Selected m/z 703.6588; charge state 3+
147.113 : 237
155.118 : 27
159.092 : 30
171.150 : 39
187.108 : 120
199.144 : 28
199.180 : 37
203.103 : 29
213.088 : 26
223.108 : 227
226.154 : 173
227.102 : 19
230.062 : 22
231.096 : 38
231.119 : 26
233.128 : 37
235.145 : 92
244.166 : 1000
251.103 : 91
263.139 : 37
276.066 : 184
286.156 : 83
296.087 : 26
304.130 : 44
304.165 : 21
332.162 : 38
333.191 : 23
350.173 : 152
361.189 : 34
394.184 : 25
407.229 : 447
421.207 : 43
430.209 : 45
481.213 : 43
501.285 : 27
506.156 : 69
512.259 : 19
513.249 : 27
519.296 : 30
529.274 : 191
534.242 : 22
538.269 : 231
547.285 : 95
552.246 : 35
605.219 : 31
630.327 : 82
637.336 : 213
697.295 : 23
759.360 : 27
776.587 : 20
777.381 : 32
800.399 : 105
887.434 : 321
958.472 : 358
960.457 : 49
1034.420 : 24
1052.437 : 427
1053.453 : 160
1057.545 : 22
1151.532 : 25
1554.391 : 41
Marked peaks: 147.113 is y1 +K | 244.166 is y2 +P | 407.229 is y3 +Y | 538.269 is y4 +M | 637.336 is y5 +V | 800.399 is y6 +Y | 887.434 is y7 +S | 958.472 is y8 +A | 1057.545 is y9 +V | 529.274 is y9(2+) | 304.165 is b2 +(+27.99)-KF | 361.189 is b3 +G | 547.285 is b5 +SV | 777.381 is b7 +TE | 1052.437 is b9 +C(+57.02)D | 226.154 is y2-18 | 286.156 is b2-18 | 430.209 is b4-18 | 630.327 is b6-18 | 1034.420 is b9-18 | 333.191 is a3 | 519.296 is a5 | 187.108 is internal SV | 203.103 is internal TE-28 | 213.088 is internal TE-18 | 223.108 is internal SY-28 | 231.096 is internal TE | 235.145 is internal YV-28 | 251.103 is internal SY | 263.139 is internal YV | 276.066 is internal C(+57.02)D | 332.162 is internal SYV-18 | 350.173 is internal SYV | 421.207 is internal VASY | 481.213 is internal SYVM | 506.156 is internal TEC(+57.02)D
Rank 1: (+27.99)-KFGSVTEC(+57.02)DVASYVMYPK
Chance of being right: 90%
Competing matches: nothing close
Mods: formylation on the N-terminus and carbamidomethylation on C8; Formula: C94H141N21O30S2; Monoisotopic mass: 2107.9595 Da; Precursor mass error: -2.3 ppm; Matched intensity: 86%; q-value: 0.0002; Source protein: Pyruvate carboxylase (SMACR_05967, A0A8S8ZUM7); Residues: 967-984; Species: Sordaria macrospora; Stretches of unproven order: K1-F2, S4-V5, T6-E7, C8-D9

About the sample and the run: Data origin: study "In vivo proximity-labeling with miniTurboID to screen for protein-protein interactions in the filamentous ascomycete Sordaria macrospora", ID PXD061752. Organism: Sordaria macrospora. Sample conditions: material: mycelium, biotin affinity-enriched proteins; medium: Biomalt maize medium. Proteolytic enzyme: trypsin. These spectra were measured on Q Exactive HF. Peaks come from MaxQuant's processed lists, in which most multiply charged fragments are given as 1+.